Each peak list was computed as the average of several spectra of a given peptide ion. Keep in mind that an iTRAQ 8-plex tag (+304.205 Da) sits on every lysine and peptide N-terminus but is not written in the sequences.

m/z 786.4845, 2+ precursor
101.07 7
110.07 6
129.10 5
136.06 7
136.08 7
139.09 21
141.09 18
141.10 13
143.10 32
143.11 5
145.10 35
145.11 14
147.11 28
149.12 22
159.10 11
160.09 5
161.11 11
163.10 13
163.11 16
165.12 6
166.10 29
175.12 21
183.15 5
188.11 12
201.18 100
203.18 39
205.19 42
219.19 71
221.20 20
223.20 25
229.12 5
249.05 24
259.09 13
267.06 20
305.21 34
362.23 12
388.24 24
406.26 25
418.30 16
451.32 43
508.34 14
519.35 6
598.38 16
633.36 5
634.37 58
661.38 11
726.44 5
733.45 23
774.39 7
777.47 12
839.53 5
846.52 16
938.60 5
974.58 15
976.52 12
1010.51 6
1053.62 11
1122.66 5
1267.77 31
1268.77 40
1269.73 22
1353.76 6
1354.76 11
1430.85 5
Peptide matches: {"TIDVLQFK": "99%"}
Mods: only the fixed ones
Chemical formula: C59[13C]14H122N16[15N]2O19
Calculated mass: 1570.9544 Da
Matched intensity: 23%
Protein match: Cytochrome c-type biogenesis protein CcmH (ccmH, P0ABM9)
Position in protein: 19-26
Organism: Escherichia coli
Order not shown by the fragments: none
Annotation:
| m/z | ion |
|---|---|
| 451.32 | y1 |
| 598.38 | y2 |
| 726.44 | y3 |
| 839.53 | y4 |
| 938.60 | y5 |
| 1053.62 | y6 |
| 406.26 | b1 |
| 519.35 | b2 |
| 634.37 | b3 |
| 733.45 | b4 |
| 846.52 | b5 |
| 974.58 | b6 |
| 777.47 | precursor-18^2 |
| 101.07 | imm(Q) |
| 305.21 | whole tag |

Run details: The sample originates from Escherichia coli. Fragmentation was done with HCD.